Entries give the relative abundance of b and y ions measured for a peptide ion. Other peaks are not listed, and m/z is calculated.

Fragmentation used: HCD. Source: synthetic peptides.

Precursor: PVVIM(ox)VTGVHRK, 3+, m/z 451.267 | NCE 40
147.11,0.392 <y(1)>; 197.13,1.000 <b(2)>; 220.64,0.119 <y(3)(2+)>
270.17,0.065 <y(4)(2+)>; 296.20,0.714 <b(3)>; 298.68,0.079 <y(5)(2+)>
303.21,0.170 <y(2)>; 349.21,0.161 <y(6)(2+)>; 398.74,0.032 <y(7)(2+)>
409.28,0.542 <b(4)>; 440.27,0.510 <y(3)>; 472.26,0.162 <y(8)(2+)>
528.80,0.071 <y(9)(2+)>; 539.34,0.108 <y(4)>; 556.32,0.153 <b(5)>
578.34,0.052 <y(10)(2+)>; 596.36,0.941 <y(5)>; 697.41,0.821 <y(6)>
796.48,0.417 <y(7)>; 943.51,0.097 <y(8)>

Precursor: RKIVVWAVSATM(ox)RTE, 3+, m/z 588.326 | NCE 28
143.11,0.016 <b(2)(2+)>; 148.06,0.228 <y(1)>; 249.11,0.024 <y(2)>
327.15,0.089 <y(5)(2+)>; 362.67,0.039 <y(6)(2+)>; 391.76,0.122 <b(6)(2+)>
405.21,0.061 <y(3)>; 406.18,0.107 <y(7)(2+)>; 427.27,0.595 <b(7)(2+)>
455.72,0.107 <y(8)(2+)>; 476.81,0.319 <b(8)(2+)>; 497.36,0.052 <b(4)>
520.32,0.116 <b(9)(2+)>; 552.24,0.100 <y(4)>; 555.84,0.044 <b(10)(2+)>
584.28,0.030 <y(10)(2+)>; 596.42,0.197 <b(5)>; 653.29,0.401 <y(5)>
724.33,0.342 <y(6)>; 782.50,0.111 <b(6)>; 811.36,1.000 <y(7)>
853.54,0.355 <b(7)>; 910.43,0.310 <y(8)>; 952.61,0.113 <b(8)>
981.47,0.122 <y(9)>; 1039.64,0.037 <b(9)>; 1167.55,0.024 <y(10)>

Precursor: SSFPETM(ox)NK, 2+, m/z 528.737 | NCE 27
147.11,0.008 <y(1)>; 175.07,0.064 <b(2)>; 261.16,0.010 <y(2)>
322.14,0.028 <b(3)>; 368.17,0.663 <y(6)(2+)>; 408.19,0.015 <y(3)>
419.19,0.007 <b(4)>; 441.70,0.457 <y(7)(2+)>; 509.24,0.070 <y(4)>
548.24,0.002 <b(5)>; 638.28,0.074 <y(5)>; 735.33,1.000 <y(6)>
882.40,0.080 <y(7)>; 969.43,0.004 <y(8)>

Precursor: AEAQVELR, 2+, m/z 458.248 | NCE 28
175.12,0.064 <y(1)>; 201.09,0.667 <b(2)>; 272.12,0.107 <b(3)>
288.20,0.149 <y(2)>; 322.69,0.035 <y(5)(2+)>; 358.21,0.092 <y(6)(2+)>
400.18,0.041 <b(4)>; 417.25,0.273 <y(3)>; 422.73,0.010 <y(7)(2+)>
499.25,0.017 <b(5)>; 516.31,0.516 <y(4)>; 644.37,0.315 <y(5)>
715.41,1.000 <y(6)>; 741.38,0.001 <b(7)>; 844.45,0.037 <y(7)>

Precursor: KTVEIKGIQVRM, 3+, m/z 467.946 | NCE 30
150.06,0.036 <y(1)>; 230.15,0.043 <b(2)>; 267.15,0.022 <y(4)(2+)>
306.16,0.047 <y(2)>; 323.69,0.014 <y(5)(2+)>; 329.22,0.016 <b(3)>
352.20,0.007 <y(6)(2+)>; 378.73,0.011 <b(7)(2+)>; 405.23,0.113 <y(3)>
416.25,0.219 <y(7)(2+)>; 435.28,0.021 <b(8)(2+)>; 458.26,0.074 <b(4)>
472.79,0.296 <y(8)(2+)>; 499.31,0.004 <b(9)(2+)>; 533.29,0.346 <y(4)>
537.31,0.229 <y(9)(2+)>; 571.34,0.105 <b(5)>; 586.84,0.529 <y(10)(2+)>
637.37,1.000 <y(11)(2+)>; 646.37,0.090 <y(5)>; 699.44,0.028 <b(6)>
703.39,0.729 <y(6)>; 756.46,0.013 <b(7)>; 831.49,0.191 <y(7)>
944.57,0.063 <y(8)>; 1073.61,0.067 <y(9)>

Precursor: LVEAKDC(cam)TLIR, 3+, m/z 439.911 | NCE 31
175.12,0.839 <y(1)>; 213.16,0.428 <b(2)>; 288.20,0.205 <y(2)>
401.29,0.163 <y(3)>; 453.25,0.964 <y(7)(2+)>; 488.77,0.829 <y(8)(2+)>
502.33,0.203 <y(4)>; 553.29,0.798 <y(9)(2+)>; 602.82,0.667 <y(10)(2+)>
662.37,0.567 <y(5)>; 777.39,1.000 <y(6)>; 905.49,0.246 <y(7)>
976.52,0.162 <y(8)>

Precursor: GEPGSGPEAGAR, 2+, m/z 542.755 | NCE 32
175.12,0.008 <y(1)>; 187.07,0.034 <b(2)>; 284.12,0.003 <b(3)>
300.66,0.016 <y(6)(2+)>; 303.18,0.020 <y(3)>; 329.17,0.005 <y(7)(2+)>
341.15,0.004 <b(4)>; 372.69,0.005 <y(8)(2+)>; 374.21,0.033 <y(4)>
401.20,0.003 <y(9)(2+)>; 428.18,0.009 <b(5)>; 449.72,1.000 <y(10)(2+)>
485.20,0.005 <b(6)>; 503.26,0.007 <y(5)>; 600.31,0.092 <y(6)>
657.33,0.098 <y(7)>; 744.36,0.112 <y(8)>; 801.38,0.174 <y(9)>
898.44,0.130 <y(10)>

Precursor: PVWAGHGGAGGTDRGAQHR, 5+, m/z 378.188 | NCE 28
156.59,0.070 <y(2)(2+)>; 175.12,0.322 <y(1)>; 197.13,0.253 <b(2)>
284.65,0.016 <y(5)(2+)>; 312.18,0.184 <y(2)>; 314.16,0.038 <y(8)(3+)>
324.67,0.081 <b(6)(2+)>; 333.17,0.085 <y(9)(3+)>; 352.18,0.065 <y(10)(3+)>
353.18,0.027 <b(7)(2+)>; 362.70,0.204 <y(6)(2+)>; 375.86,0.035 <y(11)(3+)>
381.69,0.069 <b(8)(2+)>; 383.21,0.020 <b(3)>; 417.21,0.051 <b(9)(2+)>
420.22,0.175 <y(7)(2+)>; 440.24,0.056 <y(3)>; 445.72,0.035 <b(10)(2+)>
459.55,0.746 <b(15)(3+)>; 459.56,0.746 <y(14)(3+)>; 470.74,0.230 <y(8)(2+)>
478.56,0.296 <y(15)(3+)>; 483.23,0.019 <b(16)(3+)>; 499.25,0.328 <y(9)(2+)>
502.24,0.958 <y(16)(3+)>; 511.27,0.075 <b(5)>; 511.27,0.075 <y(4)>
527.76,0.967 <y(10)(2+)>; 563.28,0.271 <y(11)(2+)>; 564.27,0.303 <y(17)(3+)>
568.30,0.055 <y(5)>; 591.79,0.330 <y(12)(2+)>; 620.30,1.000 <y(13)(2+)>
688.83,0.038 <b(15)(2+)>; 688.83,0.038 <y(14)(2+)>; 717.34,0.120 <y(15)(2+)>

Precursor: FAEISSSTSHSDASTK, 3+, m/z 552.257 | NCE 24
147.11,0.033 <y(1)>; 219.11,0.435 <b(2)>; 248.16,0.010 <y(2)>
335.19,0.008 <y(3)>; 348.16,0.251 <b(3)>; 406.23,0.029 <y(4)>
416.69,0.015 <y(8)(2+)>; 461.24,0.045 <b(4)>; 467.22,0.021 <y(9)(2+)>
510.73,0.053 <y(10)(2+)>; 548.27,0.023 <b(5)>; 554.25,0.152 <y(11)(2+)>
597.77,0.736 <y(12)(2+)>; 608.29,0.026 <y(6)>; 654.31,0.511 <y(13)(2+)>
718.83,1.000 <y(14)(2+)>; 745.35,0.046 <y(7)>; 754.35,0.369 <y(15)(2+)>
832.38,0.025 <y(8)>; 933.43,0.017 <y(9)>; 1020.46,0.013 <y(10)>
1107.49,0.015 <y(11)>; 1194.52,0.025 <y(12)>

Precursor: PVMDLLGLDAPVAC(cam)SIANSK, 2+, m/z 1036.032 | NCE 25
147.11,0.024 <y(1)>; 197.13,0.233 <b(2)>; 234.14,0.106 <y(2)>
328.17,0.189 <b(3)>; 348.19,0.172 <y(3)>; 419.22,0.334 <y(4)>
443.20,0.751 <b(4)>; 532.31,0.077 <y(5)>; 556.28,0.778 <b(5)>
619.34,0.161 <y(6)>; 669.36,0.826 <b(6)>; 726.39,0.385 <b(7)>
758.40,0.036 <y(15)(2+)>; 779.37,0.170 <y(7)>; 814.94,0.013 <y(16)(2+)>
839.47,0.370 <b(8)>; 850.41,0.257 <y(8)>; 937.97,0.046 <y(18)(2+)>
949.48,0.032 <y(9)>; 954.50,0.399 <b(9)>; 1025.53,0.363 <b(10)>
1046.53,0.965 <y(10)>; 1117.57,0.521 <y(11)>; 1122.59,0.015 <b(11)>
1221.65,0.073 <b(12)>; 1232.59,0.795 <y(12)>; 1292.69,0.044 <b(13)>
1345.68,0.252 <y(13)>; 1402.70,1.000 <y(14)>; 1452.72,0.018 <b(14)>
1515.78,0.287 <y(15)>; 1628.87,0.055 <y(16)>; 1652.84,0.021 <b(16)>
1723.88,0.016 <b(17)>; 1743.89,0.042 <y(17)>; 1874.94,0.019 <y(18)>

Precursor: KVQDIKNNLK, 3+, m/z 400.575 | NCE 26
147.11,0.092 <y(1)>; 228.17,0.016 <b(2)>; 236.13,0.002 <b(4)(2+)>
244.65,0.001 <y(4)(2+)>; 260.20,0.022 <y(2)>; 308.69,0.082 <y(5)(2+)>
356.23,0.031 <b(3)>; 356.72,0.033 <b(6)(2+)>; 365.23,1.000 <y(6)(2+)>
374.24,0.021 <y(3)>; 413.74,0.006 <b(7)(2+)>; 422.75,0.014 <y(7)(2+)>
470.76,0.025 <b(8)(2+)>; 471.26,0.324 <b(4)>; 486.78,0.074 <y(8)(2+)>
488.28,0.221 <y(4)>; 527.31,0.013 <b(9)(2+)>; 536.31,0.201 <y(9)(2+)>
584.34,0.027 <b(5)>; 616.38,0.144 <y(5)>; 712.44,0.004 <b(6)>
729.46,0.010 <y(6)>; 826.48,0.004 <b(7)>; 844.49,0.029 <y(7)>
940.52,0.001 <b(8)>; 972.55,0.002 <y(8)>

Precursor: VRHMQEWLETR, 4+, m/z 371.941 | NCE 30
175.12,0.435 <y(1)>; 197.12,0.074 <b(3)(2+)>; 256.18,0.131 <b(2)>
262.64,0.020 <b(4)(2+)>; 276.17,0.886 <y(2)>; 326.67,0.364 <b(5)(2+)>
391.19,0.391 <b(6)(2+)>; 393.24,0.317 <b(3)>; 405.21,1.000 <y(3)>
484.23,0.121 <b(7)(2+)>; 518.29,0.143 <y(4)>; 524.28,0.242 <b(4)>
540.77,0.021 <b(8)(2+)>; 652.33,0.171 <b(5)>; 781.38,0.509 <b(6)>
967.46,0.027 <b(7)>

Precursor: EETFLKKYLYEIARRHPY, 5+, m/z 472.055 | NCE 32
182.08,0.555 <y(1)>; 279.13,0.404 <y(2)>; 364.70,0.020 <y(5)(2+)>
400.22,0.189 <y(6)(2+)>; 402.21,0.023 <y(9)(3+)>; 456.76,0.527 <y(7)(2+)>
494.26,0.025 <y(11)(3+)>; 521.28,1.000 <y(8)(2+)>; 536.96,0.071 <y(12)(3+)>
579.66,0.229 <y(13)(3+)>; 602.81,0.709 <y(9)(2+)>; 617.35,0.233 <y(14)(3+)>
659.36,0.235 <y(10)(2+)>; 666.38,0.127 <y(15)(3+)>; 740.89,0.178 <y(11)(2+)>
804.94,0.211 <y(12)(2+)>

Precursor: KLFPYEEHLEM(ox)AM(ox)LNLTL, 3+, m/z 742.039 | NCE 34
132.10,0.443 <y(1)>; 233.15,1.000 <y(2)>; 242.19,0.205 <b(2)>
346.23,0.042 <y(3)>; 389.25,0.446 <b(3)>; 486.31,0.034 <b(4)>
522.76,0.127 <b(8)(2+)>; 579.30,0.055 <b(9)(2+)>; 643.82,0.223 <b(10)(2+)>
649.37,0.033 <b(5)>; 717.34,0.511 <b(11)(2+)>; 752.86,0.881 <b(12)(2+)>
778.41,0.055 <b(6)>; 826.38,0.708 <b(13)(2+)>; 882.92,0.203 <b(14)(2+)>
907.46,0.094 <b(7)>; 939.94,0.231 <b(15)(2+)>; 996.48,0.098 <b(16)(2+)>
1044.51,0.061 <b(8)>; 1157.60,0.066 <b(9)>